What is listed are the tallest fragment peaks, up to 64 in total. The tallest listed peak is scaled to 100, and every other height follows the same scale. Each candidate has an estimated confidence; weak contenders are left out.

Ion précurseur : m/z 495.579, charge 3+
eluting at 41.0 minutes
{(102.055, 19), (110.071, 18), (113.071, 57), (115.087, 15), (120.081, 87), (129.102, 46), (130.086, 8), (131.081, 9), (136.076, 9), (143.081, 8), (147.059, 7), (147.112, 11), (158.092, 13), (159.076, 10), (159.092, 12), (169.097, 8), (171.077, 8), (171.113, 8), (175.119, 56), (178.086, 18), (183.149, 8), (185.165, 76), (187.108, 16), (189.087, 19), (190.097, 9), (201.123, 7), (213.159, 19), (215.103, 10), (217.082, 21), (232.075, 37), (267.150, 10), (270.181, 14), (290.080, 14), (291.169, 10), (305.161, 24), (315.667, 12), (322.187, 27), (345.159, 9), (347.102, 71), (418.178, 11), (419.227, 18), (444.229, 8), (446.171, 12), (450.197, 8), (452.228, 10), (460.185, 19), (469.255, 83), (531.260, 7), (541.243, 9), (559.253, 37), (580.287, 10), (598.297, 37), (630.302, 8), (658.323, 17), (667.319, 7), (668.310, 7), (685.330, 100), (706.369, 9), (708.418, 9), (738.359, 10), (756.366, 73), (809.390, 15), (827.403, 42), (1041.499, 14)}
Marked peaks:
Imm-E	102.055
a1	115.087
Imm-F	120.081
int AS-CO	131.081
b1	143.081
y1-NH3	158.092
int AS	159.076
int IG	171.113
y1	175.119
int DV-CO	187.108
int SE-CO	189.087
int DV	215.103
int SE	217.082
y2-NH3	305.161
y2	322.187
b4	444.229
y3-NH3	452.228
y3	469.255
a5	531.260
b5-H2O	541.243
b5	559.253
y4-H2O	580.287
y4	598.297
b6	658.323
y5-H2O	667.319
y5	685.330
y6-H2O	738.359
y6	756.366
y7-H2O	809.390
y7	827.403
y9	1041.499
Best hit: (carb)-VIGMDVAASEFFR (99%)
Formula: C66H101N17O20S | Intensity explained: 58% | Backbone bonds with an ion: 10 of 12 | Source protein: Alpha-enolase (ENO1, P06733) | Residues: 241-253 | Organism: Homo sapiens | Precursor neutral mass: 1483.715 Da | Order taken from the database: I2-M4

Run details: This one is from Homo sapiens. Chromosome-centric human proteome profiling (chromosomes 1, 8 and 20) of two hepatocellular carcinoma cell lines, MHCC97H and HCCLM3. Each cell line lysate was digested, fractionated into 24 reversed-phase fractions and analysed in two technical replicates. Sample details: run type: fraction series; strain: MHCC97H; material: cells; health: hepatocellular carcinoma; method: Q Exactive, data-dependent LC-MS/MS. Fragment ions were generated by HCD.